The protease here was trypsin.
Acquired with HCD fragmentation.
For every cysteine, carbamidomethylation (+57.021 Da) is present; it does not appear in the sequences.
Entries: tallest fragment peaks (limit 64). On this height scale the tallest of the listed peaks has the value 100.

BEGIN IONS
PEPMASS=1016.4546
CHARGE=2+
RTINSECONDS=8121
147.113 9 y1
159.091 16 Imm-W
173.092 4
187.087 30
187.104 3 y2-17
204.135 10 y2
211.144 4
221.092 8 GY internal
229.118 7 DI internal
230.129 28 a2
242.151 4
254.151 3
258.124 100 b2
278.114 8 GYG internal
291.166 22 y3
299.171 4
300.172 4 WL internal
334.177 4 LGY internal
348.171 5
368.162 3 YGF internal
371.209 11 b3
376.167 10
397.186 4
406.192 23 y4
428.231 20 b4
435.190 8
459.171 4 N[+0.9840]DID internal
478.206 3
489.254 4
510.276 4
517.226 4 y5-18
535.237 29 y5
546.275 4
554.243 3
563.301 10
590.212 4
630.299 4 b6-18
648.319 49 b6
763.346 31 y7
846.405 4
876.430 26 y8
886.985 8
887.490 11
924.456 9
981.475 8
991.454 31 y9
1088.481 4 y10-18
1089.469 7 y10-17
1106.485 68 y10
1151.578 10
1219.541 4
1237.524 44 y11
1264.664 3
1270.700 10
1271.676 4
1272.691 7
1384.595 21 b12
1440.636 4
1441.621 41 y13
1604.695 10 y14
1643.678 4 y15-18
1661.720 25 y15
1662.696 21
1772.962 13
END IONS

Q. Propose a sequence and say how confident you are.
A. AWLGYGFMN[+0.9840]DIDLEDSGK - confident

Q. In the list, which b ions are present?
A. b2, b3, b4, b6 and b12.

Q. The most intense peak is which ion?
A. The m/z 258.124 peak is b2, meaning the first 2 residues (AW), charge 1+.